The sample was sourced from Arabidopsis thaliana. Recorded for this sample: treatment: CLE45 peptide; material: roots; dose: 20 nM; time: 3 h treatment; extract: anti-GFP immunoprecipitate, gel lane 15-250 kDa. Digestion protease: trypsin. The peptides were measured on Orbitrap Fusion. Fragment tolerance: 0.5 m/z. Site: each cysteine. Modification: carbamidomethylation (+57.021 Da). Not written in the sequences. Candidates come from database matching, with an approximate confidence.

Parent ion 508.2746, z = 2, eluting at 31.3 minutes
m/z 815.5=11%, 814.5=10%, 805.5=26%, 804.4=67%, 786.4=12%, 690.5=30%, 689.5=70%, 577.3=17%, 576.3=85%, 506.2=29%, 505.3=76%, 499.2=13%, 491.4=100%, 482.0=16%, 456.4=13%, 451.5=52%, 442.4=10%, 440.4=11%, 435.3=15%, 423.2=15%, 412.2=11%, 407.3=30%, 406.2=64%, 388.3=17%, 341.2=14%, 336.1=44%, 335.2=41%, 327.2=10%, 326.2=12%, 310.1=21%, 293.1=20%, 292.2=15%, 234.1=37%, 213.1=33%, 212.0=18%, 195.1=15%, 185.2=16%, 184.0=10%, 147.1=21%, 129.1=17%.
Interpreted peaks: y1 at 147.1, y2 at 234.1, y3 at 335.2, y4 at 406.2, y5 at 505.3, y6 at 576.3, y7 at 689.5, y8 at 804.4, y9++ at 451.5, b2 at 212.0, b3 at 327.2, y1-H2O at 129.1, y4-H2O at 388.3, y8-H2O at 786.4, b2-NH3 at 195.1, b3-NH3 at 310.1, b4-NH3 at 423.2, a4 at 412.2, precursor-H2O++ at 499.2, y5 13C at 506.2, y6 13C at 577.3, y7 13C at 690.5, y8 13C at 805.5
Interpretation: NPDLAVATSK (99%)
Molecular formula: C43H74N12O16
Theoretical neutral mass: 1014.5346 Da
Mass error: +0.1 ppm
Explained intensity: 67%
Stretches of unproven order: none